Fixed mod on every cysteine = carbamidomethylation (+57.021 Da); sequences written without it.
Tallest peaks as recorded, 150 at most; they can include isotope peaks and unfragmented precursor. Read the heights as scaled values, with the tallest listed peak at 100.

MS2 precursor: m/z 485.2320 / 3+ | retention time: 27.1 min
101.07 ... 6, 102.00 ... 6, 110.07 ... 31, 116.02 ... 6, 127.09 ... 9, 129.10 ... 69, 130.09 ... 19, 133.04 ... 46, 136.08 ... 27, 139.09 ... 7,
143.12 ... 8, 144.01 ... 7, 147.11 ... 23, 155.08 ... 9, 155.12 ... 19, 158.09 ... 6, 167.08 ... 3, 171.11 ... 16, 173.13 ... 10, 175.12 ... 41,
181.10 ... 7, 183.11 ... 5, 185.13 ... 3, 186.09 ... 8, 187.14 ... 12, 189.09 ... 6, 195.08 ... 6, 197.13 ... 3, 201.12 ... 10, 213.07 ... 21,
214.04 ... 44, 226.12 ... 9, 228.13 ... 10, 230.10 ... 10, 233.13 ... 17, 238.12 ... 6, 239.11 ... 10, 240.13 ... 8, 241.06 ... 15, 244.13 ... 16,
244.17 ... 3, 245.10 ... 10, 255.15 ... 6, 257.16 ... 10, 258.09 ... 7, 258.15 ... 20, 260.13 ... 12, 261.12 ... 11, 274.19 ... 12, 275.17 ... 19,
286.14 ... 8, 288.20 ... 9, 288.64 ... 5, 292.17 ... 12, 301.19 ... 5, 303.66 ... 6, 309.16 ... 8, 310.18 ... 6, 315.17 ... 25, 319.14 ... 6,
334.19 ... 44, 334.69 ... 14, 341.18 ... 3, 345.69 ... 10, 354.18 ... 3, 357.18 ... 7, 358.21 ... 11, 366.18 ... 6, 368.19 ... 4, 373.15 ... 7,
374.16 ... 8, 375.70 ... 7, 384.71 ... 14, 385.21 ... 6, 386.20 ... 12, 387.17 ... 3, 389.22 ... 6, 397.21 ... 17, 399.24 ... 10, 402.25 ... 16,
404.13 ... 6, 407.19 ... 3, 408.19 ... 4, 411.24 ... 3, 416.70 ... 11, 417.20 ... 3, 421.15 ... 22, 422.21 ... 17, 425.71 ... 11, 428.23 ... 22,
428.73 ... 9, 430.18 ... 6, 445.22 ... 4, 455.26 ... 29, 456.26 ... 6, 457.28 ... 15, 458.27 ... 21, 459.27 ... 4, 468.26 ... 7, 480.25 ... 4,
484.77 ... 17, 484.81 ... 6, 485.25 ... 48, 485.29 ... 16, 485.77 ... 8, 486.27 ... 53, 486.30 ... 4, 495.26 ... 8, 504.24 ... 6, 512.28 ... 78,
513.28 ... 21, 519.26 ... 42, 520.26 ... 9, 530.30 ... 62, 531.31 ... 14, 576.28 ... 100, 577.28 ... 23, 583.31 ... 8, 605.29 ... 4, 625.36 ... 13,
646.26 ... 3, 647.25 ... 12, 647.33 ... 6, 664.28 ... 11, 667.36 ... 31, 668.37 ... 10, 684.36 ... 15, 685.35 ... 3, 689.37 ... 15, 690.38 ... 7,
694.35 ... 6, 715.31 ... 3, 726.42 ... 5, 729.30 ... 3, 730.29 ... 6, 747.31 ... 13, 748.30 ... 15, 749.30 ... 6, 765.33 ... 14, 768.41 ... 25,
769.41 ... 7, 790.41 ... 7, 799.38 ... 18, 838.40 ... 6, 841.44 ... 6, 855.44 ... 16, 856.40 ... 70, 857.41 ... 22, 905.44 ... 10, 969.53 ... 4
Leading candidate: CPYKDTLGPM[Oxidation]QK (confidence 0.99)
Mods: oxidation on M10 | Formula: C62H100N16O20S2 | Calculated mass: 1452.6741 Da | Error: +0.0 ppm | Explained intensity: 38% | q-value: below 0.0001 | Measured neutral mass: 1452.674 Da
Ions assigned:
101.07 Q immonium
129.10 y1-H2O
130.09 y1-NH3
133.04 a1
136.08 Y immonium
147.11 y1
228.13 y4-CH4SO^2
230.10 a2
257.16 y2-H2O
258.09 b2
258.15 y2-NH3
260.13 y4^2
275.17 y2
288.64 y5^2
358.21 y3-CH4SO
373.15 int. PM[Oxidation]Q
374.16 b6-H2O^2
389.22 int. PYK
407.19 int. YKD
421.15 b3
422.21 y3
430.18 int. GPM[Oxidation]Q
455.26 y4-CH4SO
504.24 int. PYKD
512.28 y5-CH4SO
513.28 y5-CH4SO M+1
519.26 y4
520.26 y4 M+1
576.28 y5
577.28 y5 M+1
605.29 int. PYKDT
625.36 y6-CH4SO
646.26 b5-H2O
647.25 b5-NH3
647.33 y11^2
664.28 b5
689.37 y6
726.42 y7-CH4SO
747.31 b6-H2O
748.30 b6-NH3
749.30 b6-NH3 M+1
765.33 b6
790.41 y7
841.44 y8-CH4SO
905.44 y8
969.53 y9-CH4SO

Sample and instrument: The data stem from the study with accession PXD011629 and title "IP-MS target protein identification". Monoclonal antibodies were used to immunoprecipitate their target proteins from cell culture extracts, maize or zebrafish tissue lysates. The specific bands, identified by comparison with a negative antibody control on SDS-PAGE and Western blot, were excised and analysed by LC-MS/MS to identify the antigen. Recorded for this sample: material: SDS-PAGE gel band of immunoprecipitate; treatment: immunoprecipitation with monoclonal antibody; extract: antibody pull-down, in-gel digest. The proteins had been digested by trypsin. These are HCD spectra.